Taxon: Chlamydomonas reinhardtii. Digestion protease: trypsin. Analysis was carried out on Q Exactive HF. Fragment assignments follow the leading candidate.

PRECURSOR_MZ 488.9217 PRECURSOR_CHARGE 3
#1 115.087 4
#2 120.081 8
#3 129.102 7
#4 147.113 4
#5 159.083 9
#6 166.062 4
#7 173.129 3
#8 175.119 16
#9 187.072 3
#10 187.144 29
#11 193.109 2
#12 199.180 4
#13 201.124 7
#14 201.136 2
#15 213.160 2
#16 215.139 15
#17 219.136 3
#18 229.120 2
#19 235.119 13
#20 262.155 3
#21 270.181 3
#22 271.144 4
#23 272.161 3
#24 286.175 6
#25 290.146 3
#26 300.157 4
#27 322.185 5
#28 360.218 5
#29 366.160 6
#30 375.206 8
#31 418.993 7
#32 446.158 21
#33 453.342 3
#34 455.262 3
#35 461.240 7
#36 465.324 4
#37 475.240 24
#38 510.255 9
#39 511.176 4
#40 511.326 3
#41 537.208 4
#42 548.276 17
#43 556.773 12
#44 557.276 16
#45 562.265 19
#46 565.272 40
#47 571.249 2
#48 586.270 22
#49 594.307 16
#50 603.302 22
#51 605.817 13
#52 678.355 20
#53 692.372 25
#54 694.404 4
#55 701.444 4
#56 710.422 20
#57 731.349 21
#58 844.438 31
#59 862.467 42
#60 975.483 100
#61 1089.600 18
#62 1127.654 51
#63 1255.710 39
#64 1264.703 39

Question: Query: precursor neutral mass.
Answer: 1463.743 Da, calculated as (m/z − 1.00728) × 3.

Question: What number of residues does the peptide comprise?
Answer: The peptide has 13 residues.

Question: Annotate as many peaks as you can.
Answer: 115.087: a(2)+, 175.119: y(1)+, 366.160: internal PHM, 475.240: y(4)+, 556.773: y(9)++, 557.276: y(9)++ isotope, 586.270: y(5)-NH3+, 603.302: y(5)+, 731.349: y(6)+, 844.438: y(7)+, 862.467: b(8)+, 975.483: y(8)+

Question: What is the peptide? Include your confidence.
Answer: AALPHMLQQGWGR
Estimated probability: 99%
Other contenders: none

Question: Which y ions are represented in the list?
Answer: y1, y4, y5, y6, y7, y8 and y9.

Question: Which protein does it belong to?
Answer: 3-oxoacyl-[acyl-carrier-protein] reductase (CHLRE_12g495850v5, A8JDL8), residues 130 to 142.

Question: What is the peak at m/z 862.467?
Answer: At m/z 862.467 the ion is b(8)+, which denotes the first 8 residues (AALPHMLQ), charge 1+.

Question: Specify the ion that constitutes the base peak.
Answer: m/z 975.483, ion y(8)+, the last 8 residues (MLQQGWGR), charge 1+.